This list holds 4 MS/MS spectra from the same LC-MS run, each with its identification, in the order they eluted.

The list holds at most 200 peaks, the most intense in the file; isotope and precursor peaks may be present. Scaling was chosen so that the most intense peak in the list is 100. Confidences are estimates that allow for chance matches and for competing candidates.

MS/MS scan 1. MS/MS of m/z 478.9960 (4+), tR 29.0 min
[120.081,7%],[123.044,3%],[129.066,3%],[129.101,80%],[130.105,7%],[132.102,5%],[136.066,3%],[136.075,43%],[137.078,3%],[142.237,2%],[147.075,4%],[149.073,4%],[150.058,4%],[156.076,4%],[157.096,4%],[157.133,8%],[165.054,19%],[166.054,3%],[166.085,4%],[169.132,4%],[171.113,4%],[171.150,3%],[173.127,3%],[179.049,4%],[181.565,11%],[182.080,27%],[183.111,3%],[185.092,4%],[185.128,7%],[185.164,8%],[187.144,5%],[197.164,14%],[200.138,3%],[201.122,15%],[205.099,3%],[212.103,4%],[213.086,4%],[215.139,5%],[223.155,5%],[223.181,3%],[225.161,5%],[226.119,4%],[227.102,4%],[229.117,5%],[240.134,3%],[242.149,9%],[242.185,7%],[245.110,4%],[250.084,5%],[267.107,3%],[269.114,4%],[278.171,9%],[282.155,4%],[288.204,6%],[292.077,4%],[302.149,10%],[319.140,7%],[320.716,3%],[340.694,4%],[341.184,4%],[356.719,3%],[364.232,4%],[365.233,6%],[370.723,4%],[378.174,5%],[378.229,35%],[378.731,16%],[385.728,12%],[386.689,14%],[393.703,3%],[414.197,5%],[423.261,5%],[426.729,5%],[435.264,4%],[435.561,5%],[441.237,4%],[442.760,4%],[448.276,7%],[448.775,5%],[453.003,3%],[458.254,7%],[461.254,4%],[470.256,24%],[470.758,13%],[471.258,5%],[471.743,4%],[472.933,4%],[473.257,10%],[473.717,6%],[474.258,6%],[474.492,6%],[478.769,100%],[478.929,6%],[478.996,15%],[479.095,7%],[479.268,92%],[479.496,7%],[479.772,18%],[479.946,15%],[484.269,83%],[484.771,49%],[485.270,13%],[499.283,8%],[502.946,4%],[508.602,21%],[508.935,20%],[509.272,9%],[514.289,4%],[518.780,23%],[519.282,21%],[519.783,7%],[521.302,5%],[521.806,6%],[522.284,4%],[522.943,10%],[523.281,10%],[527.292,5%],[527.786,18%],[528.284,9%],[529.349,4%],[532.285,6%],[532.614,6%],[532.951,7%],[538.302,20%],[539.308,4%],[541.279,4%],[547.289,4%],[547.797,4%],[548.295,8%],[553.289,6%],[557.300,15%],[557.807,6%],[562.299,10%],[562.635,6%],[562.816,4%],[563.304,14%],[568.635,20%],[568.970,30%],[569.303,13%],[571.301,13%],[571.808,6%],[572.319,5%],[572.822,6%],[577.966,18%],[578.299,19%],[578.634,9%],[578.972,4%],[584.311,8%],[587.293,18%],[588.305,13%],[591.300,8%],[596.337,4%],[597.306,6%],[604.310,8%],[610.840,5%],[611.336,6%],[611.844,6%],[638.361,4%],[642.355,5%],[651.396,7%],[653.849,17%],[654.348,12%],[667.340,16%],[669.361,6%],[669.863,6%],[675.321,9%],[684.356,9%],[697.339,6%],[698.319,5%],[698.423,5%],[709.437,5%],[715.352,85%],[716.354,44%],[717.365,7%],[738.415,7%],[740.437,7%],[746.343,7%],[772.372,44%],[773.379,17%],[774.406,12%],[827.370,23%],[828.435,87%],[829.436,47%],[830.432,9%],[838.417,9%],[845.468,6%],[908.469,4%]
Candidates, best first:
- RRLEISPDSSPERAHY | confident, 99%
Error: -0.1 ppm | Backbone bonds with an ion: 9 of 15 | Protein match: Plakophilin-2 (PKP2, Q99959) | Position in protein: 146-161 | Precursor neutral mass: 1911.955 Da | Stretches of unproven order: R1-E4, I5-S6, P7-D8, E12-R13
Fragment ions:
imm. Y	136.075
imm. Y isotope	137.078
y1+	182.080
b4++	278.171
y2+	319.140
y6-NH3++	378.174
b6++	378.229
b6++ isotope	378.731
y6++	386.689
y8++	473.717
p-H2O++++	474.492
p++++	478.996
b8++	484.269
b8++ isotope	484.771
b8++ 2nd isotope	485.270
b13+++	508.602
b13+++ isotope	508.935
b13+++ 2nd isotope	509.272
b9-H2O++	518.780
b9-H2O++ isotope	519.282
b9-H2O++ 2nd isotope	519.783
b9++	527.786
b9++ isotope	528.284
b14+++	532.285
b10-H2O++	562.299
b10++	571.301
b10++ isotope	571.808
b15+++	577.966
b15+++ isotope	578.299
b15+++ 2nd isotope	578.634
b15+++ 3rd isotope	578.972
int. PERAH	591.300
b5-NH3+	651.396
y5+	675.321
y6+	772.372
y6+ isotope	773.379

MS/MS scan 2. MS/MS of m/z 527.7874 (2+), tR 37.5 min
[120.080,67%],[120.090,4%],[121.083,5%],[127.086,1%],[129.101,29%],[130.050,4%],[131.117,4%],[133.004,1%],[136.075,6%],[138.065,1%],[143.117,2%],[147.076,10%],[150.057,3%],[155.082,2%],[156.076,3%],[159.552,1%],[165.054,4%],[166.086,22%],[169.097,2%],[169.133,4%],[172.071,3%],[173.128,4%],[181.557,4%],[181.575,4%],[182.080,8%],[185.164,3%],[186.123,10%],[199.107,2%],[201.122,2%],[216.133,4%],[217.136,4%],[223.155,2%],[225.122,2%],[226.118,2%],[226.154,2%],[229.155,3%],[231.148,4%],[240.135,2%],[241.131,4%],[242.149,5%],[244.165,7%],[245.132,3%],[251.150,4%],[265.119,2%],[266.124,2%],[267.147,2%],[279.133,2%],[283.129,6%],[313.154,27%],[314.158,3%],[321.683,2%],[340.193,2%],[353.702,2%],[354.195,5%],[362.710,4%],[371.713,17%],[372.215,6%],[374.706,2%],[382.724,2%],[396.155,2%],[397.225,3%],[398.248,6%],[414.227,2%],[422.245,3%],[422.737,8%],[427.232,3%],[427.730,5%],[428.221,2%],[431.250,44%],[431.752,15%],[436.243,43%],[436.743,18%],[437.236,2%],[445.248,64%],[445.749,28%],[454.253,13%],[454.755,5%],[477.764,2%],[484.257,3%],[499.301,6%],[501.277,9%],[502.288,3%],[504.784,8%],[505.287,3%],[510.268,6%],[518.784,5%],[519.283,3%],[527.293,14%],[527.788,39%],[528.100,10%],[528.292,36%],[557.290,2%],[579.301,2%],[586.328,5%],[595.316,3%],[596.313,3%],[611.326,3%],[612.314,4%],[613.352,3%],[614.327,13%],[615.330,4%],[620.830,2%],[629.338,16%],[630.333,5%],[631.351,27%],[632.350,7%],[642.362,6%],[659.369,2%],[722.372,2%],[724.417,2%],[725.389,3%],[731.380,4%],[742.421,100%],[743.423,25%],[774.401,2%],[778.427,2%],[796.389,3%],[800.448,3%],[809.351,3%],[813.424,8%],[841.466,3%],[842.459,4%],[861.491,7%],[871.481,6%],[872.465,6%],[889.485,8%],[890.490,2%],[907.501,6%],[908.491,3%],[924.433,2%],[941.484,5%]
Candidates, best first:
- LQRESKFF | probable, 90%
Error: -0.5 ppm | Backbone bonds with an ion: 6 of 7 | Protein match: Ubiquitin thioesterase OTUB1 (OTUB1, Q96FW1) | Position in protein: 183-190 | Precursor neutral mass: 1053.560 Da | Stretches of unproven order: E4-S5
Fragment ions:
imm. F	120.080
imm. F isotope	121.083
y1+	166.086
int. SK	216.133
b2-NH3+	225.122
b2+	242.149
y2+	313.154
y2+ isotope	314.158
b6-H2O++	362.710
b6++	371.713
b6++ isotope	372.215
b3+	398.248
b7-H2O++	436.243
b7-H2O++ isotope	436.743
b7++	445.248
b7++ isotope	445.749
int. RESK	501.277
b4-NH3+	510.268
p-H2O++	518.784
p-H2O++ isotope	519.283
p++	527.788
p++ isotope	528.292
a5+	586.328
b5+	614.327
b5+ isotope	615.330
b6-H2O+	724.417
b6-NH3+	725.389
b6+	742.421
b6+ isotope	743.423
y6-NH3+	796.389
y6+	813.424
a7+	861.491
b7-H2O+	871.481
b7-NH3+	872.465
b7+	889.485
b7+ isotope	890.490
y7+	941.484

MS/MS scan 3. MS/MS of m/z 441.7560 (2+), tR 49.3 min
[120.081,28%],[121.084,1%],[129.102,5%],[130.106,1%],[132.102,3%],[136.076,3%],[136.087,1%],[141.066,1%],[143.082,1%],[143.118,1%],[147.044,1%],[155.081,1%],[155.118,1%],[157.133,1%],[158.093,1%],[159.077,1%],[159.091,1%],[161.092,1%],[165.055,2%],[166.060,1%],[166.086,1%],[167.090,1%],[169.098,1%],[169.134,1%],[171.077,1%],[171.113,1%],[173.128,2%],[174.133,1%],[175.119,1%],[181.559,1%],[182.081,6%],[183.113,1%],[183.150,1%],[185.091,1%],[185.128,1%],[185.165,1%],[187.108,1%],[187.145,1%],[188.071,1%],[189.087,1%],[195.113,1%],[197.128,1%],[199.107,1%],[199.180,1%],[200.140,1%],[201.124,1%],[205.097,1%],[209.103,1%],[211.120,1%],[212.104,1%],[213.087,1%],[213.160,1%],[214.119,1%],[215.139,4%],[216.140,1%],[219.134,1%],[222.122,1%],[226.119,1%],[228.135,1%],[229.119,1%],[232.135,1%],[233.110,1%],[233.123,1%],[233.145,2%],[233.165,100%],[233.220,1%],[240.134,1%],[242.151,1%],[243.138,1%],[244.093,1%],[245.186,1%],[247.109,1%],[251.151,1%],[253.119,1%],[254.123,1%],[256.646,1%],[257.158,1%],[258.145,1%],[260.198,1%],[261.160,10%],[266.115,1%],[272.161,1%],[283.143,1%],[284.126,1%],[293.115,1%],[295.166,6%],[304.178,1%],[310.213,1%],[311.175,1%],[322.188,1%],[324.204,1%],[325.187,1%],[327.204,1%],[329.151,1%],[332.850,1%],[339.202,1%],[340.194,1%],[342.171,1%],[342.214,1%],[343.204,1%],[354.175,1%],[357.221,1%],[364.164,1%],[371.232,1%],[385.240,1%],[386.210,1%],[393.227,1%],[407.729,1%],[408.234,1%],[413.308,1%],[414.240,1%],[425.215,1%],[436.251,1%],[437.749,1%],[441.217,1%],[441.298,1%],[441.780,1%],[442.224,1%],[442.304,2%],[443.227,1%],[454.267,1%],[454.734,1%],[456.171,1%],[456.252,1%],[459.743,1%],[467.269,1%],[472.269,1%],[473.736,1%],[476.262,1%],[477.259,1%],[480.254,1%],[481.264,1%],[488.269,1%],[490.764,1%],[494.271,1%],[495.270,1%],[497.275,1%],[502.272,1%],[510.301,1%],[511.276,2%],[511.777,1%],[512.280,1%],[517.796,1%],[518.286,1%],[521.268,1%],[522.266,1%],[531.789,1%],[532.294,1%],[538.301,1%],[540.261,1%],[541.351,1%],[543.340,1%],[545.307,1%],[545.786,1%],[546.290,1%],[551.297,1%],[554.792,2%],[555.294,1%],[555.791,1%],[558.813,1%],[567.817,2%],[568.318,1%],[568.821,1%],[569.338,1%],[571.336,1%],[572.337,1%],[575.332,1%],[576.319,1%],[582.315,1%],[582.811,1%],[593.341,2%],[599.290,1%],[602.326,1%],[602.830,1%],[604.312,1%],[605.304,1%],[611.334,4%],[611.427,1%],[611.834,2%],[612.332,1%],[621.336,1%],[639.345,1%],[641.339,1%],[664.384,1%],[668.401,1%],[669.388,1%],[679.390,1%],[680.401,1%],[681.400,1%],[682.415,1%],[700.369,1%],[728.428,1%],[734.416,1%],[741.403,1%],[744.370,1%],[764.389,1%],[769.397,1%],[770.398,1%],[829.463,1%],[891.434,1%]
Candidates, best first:
- HAIATVASL | probable, 90%
Error: +0.4 ppm | Backbone bonds with an ion: 7 of 8 | Protein match: TBC1 domain family member 9B (TBC1D9B, Q66K14) | Position in protein: 1049-1057 | Precursor neutral mass: 881.497 Da | Stretches of unproven order: H1-A2
Fragment ions:
y1+	132.102
y2-H2O+	201.124
b2+	209.103
y2+	219.134
y3-H2O+	272.161
b3-H2O+	304.178
b3+	322.188
y4-H2O+	371.232
b4+	393.227
y5-H2O+	472.269
b5-H2O+	476.262
b5+	494.271
b5+ isotope	495.270
b6-H2O+	575.332
b6+	593.341
b7+	664.384

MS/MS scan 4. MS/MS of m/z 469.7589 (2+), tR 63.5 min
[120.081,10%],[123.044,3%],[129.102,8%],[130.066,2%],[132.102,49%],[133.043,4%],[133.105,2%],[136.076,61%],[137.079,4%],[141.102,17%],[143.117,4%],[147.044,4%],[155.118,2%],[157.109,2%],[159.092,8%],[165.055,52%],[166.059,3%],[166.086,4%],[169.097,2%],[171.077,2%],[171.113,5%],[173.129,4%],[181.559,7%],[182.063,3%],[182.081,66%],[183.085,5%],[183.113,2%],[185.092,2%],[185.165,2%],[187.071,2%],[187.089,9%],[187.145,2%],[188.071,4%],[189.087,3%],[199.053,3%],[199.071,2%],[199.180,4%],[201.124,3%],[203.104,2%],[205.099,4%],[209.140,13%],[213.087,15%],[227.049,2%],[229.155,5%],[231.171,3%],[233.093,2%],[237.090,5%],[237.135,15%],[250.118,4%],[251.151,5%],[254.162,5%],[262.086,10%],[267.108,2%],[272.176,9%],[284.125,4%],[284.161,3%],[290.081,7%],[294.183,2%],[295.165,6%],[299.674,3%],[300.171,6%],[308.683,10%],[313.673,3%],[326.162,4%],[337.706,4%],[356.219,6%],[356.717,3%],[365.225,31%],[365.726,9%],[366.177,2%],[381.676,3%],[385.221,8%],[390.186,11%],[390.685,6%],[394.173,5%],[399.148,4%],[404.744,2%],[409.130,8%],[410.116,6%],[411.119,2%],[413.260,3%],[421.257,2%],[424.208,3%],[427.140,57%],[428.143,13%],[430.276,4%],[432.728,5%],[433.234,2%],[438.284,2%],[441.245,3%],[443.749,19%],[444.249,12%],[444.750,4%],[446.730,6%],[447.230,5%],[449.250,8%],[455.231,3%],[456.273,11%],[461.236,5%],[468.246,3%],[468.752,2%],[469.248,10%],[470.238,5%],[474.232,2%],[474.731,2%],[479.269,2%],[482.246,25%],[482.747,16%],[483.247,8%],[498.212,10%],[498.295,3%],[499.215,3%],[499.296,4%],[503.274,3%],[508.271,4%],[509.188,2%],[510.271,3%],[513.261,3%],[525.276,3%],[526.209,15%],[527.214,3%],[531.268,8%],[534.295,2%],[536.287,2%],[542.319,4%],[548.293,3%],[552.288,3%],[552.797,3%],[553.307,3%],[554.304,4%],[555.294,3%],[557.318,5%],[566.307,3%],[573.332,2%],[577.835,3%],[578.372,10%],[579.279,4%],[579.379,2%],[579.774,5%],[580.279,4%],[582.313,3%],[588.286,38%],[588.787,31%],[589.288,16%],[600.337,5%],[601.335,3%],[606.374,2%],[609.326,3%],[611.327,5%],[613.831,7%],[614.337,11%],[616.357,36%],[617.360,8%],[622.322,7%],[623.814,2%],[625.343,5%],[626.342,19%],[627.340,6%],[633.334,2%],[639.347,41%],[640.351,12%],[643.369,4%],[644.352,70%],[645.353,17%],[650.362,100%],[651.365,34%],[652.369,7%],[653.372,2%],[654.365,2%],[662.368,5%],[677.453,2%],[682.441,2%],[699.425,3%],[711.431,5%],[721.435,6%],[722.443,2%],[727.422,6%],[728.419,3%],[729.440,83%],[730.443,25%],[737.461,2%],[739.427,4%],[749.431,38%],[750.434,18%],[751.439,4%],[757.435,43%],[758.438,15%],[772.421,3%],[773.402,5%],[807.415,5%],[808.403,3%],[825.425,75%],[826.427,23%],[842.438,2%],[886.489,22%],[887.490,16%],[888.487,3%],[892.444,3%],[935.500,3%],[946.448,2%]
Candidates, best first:
- LWRTSLY | probable, 95%
Error: +1.2 ppm | Backbone bonds with an ion: 6 of 6 | Protein match: Solute carrier family 25 member 3 (SLC25A3, Q00325) | Position in protein: 159-165 | Precursor neutral mass: 937.503 Da | Stretches of unproven order: none
Fragment ions:
imm. Y	136.076
imm. Y isotope	137.079
imm. W	159.092
y1+	182.081
y1+ isotope	183.085
a2+	272.176
y2+	295.165
b2+	300.171
b5-H2O++	313.673
b3+	456.273
int. WRTS	531.268
b4+	557.318
a5+	616.357
a5+ isotope	617.360
y5-NH3+	622.322
b5-H2O+	626.342
b5-H2O+ isotope	627.340
y5+	639.347
y5+ isotope	640.351
b5+	644.352
b5+ isotope	645.353
a6+	729.440
a6+ isotope	730.443
b6-H2O+	739.427
b6+	757.435
b6+ isotope	758.438
y6-H2O+	807.415
y6-NH3+	808.403
y6+	825.425
y6+ isotope	826.427

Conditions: The sample is from Homo sapiens. Peptides were produced with chymotrypsin as the protease. Precursors were fragmented using HCD; instrument: Orbitrap Eclipse.